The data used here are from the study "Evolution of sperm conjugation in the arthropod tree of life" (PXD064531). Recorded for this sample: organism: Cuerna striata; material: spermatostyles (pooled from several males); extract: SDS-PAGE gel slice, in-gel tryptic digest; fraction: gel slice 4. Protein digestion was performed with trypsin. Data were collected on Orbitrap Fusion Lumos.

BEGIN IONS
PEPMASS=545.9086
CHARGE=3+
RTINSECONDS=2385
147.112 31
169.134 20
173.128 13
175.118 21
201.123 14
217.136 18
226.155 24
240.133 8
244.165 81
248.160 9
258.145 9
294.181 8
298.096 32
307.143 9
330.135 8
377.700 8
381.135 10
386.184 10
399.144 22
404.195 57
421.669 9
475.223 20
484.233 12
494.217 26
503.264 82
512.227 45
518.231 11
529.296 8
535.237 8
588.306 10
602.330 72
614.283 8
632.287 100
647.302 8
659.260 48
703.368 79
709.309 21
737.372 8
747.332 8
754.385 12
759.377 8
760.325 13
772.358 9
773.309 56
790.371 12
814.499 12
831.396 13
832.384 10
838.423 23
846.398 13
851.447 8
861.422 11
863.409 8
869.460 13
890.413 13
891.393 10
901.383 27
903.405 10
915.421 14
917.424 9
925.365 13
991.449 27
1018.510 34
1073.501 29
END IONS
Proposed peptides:
1. C(+57.02)HTIM(+15.99)NC(+57.02)TVVC(+57.02)PK - 99%
Mods: carbamidomethylation on C1, oxidation on M5, carbamidomethylation on C7 and carbamidomethylation on C11; Elemental formula: C65H110N20O21S4; Theoretical neutral mass: 1634.7037 Da; Matched intensity: 48%; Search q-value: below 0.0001; Residues the ladder does not order: C1-H2, C7-T8
Fragment assignments:
y1: 147.112
int(TV-28): 173.128
int(TV): 201.123
y2-18: 226.155
y2: 244.165
b2: 298.096
b5(2+): 330.135
b3-18: 381.135
y3-18: 386.184
b3: 399.144
y3: 404.195
a4: 484.233
b4-18: 494.217
y4: 503.264
b4: 512.227
y5: 602.330
b5: 659.260
b6-64: 709.309
b6: 773.309
y7: 863.409